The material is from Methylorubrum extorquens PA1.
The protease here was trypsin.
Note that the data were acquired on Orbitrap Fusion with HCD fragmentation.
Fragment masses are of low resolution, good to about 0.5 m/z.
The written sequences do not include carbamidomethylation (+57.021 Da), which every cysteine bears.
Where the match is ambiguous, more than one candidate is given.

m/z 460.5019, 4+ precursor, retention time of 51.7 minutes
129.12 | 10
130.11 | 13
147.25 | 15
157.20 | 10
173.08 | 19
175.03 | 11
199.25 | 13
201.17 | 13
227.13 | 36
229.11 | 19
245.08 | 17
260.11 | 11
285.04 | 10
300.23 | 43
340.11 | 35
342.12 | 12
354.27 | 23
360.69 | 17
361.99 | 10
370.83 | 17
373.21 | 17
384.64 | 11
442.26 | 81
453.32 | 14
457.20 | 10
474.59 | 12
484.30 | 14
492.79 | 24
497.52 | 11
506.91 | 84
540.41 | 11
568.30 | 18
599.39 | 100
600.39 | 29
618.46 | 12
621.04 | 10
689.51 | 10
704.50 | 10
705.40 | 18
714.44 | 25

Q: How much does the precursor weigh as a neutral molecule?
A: The neutral mass is 1837.978 Da, from (m/z − 1.00728) × 4.

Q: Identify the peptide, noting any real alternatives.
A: RKGPESLDEIDPEILK (99%)

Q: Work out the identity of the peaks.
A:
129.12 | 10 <a(1) or y(1)-H2O>
130.11 | 13 <y(1)-NH3>
147.25 | 15 <y(1)>
157.20 | 10 <unknown>
173.08 | 19 <unknown>
175.03 | 11 <unknown>
199.25 | 13 <unknown>
201.17 | 13 <unknown>
227.13 | 36 <unknown>
229.11 | 19 <unknown>
245.08 | 17 <unknown>
260.11 | 11 <y(2)>
285.04 | 10 <b(2) or b(5)^2>
300.23 | 43 <y(5)^2>
340.11 | 35 <unknown>
342.12 | 12 <b(3)>
354.27 | 23 <unknown>
360.69 | 17 <unknown>
361.99 | 10 <unknown>
370.83 | 17 <unknown>
373.21 | 17 <y(3)>
384.64 | 11 <unknown>
442.26 | 81 <b(8)^2>
453.32 | 14 <unknown>
457.20 | 10 <unknown>
474.59 | 12 <unknown>
484.30 | 14 <y(4)-H2O>
492.79 | 24 <unknown>
497.52 | 11 <unknown>
506.91 | 84 <b(9)^2>
540.41 | 11 <unknown>
568.30 | 18 <b(5)>
599.39 | 100 <y(5)>
600.39 | 29 <y(5) M+1>
618.46 | 12 <unknown>
621.04 | 10 <b(11)^2>
689.51 | 10 <unknown>
704.50 | 10 <unknown>
705.40 | 18 <unknown>
714.44 | 25 <y(6)>

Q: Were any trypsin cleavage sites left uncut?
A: 2 skipped, after R1 and K2.

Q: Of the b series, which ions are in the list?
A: b3, b5, b8, b9 and b11.

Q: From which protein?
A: Fe-S cluster assembly protein SufB (sufB, A0AAX3WCG5), residues 94 to 109 (not unique: other genes encoding it, 1).

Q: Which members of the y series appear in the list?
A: y1, y2, y3, y5 and y6.